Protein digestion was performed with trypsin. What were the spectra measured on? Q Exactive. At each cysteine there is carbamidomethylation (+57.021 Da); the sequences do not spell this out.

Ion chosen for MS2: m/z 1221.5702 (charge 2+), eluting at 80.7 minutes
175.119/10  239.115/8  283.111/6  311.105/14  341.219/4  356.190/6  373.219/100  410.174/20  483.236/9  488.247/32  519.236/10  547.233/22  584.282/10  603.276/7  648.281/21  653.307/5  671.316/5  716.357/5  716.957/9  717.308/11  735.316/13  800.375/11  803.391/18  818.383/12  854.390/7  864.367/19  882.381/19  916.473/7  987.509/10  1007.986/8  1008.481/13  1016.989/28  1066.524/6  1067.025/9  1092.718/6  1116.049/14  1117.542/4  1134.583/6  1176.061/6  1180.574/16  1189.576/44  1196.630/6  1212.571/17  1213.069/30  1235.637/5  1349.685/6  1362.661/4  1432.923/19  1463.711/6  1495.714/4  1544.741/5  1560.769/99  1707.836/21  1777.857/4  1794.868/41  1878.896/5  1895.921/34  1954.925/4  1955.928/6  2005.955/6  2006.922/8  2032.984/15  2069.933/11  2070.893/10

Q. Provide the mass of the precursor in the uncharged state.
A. Neutral mass: 2441.126 Da; formula: (m/z − 1.00728) × 2.

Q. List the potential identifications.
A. M[Oxidation]YVHTSFPNNTFALDLSDPTR
Probability correct: 0.99

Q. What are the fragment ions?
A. y1 175.119 | int HT 239.115 | a2 283.111 | b2 311.105 | y3-17 356.190 | y3 373.219 | b3 410.174 | b4-64 483.236 | y4 488.247 | a4 519.236 | b4 547.233 | b5-64 584.282 | b5 648.281 | b6-64 671.316 | b6-18 717.308 | b6 735.316 | y7 803.391 | b7-64 818.383 | a7 854.390 | b7-18 864.367 | b7 882.381 | y8 916.473 | y9 987.509 | y18-18^2 1007.986 | y18-17^2 1008.481 | y18^2 1016.989 | y19^2 1066.524 | y19^2 13C 1067.025 | y10-17 1117.542 | y10 1134.583 | precursor-64^2 1189.576 | precursor-18^2 1212.571 | precursor-17^2 1213.069 | y11 1235.637 | y12 1349.685 | y13 1463.711 | y14 1560.769 | y15 1707.836 | y16-17 1777.857 | y16 1794.868 | y17-17 1878.896 | y17 1895.921 | b17 1954.925 | b17 13C 1955.928 | y18 2032.984 | b18 2069.933

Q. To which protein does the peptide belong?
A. Methanol dehydrogenase (LMG27198_46080, A0A9W6LUK1, Methylocystis echinoides), residues 92 to 112.

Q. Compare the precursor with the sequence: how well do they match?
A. The theoretical value, m/z 1221.5734, yields a relative error of -2.6 ppm.

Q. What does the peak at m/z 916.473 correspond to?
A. The signal at m/z 916.473 is annotated y8: the last 8 residues (LDLSDPTR), charge 1+.

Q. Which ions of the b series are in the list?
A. b2, b3, b4, b5, b6, b7, b17 and b18.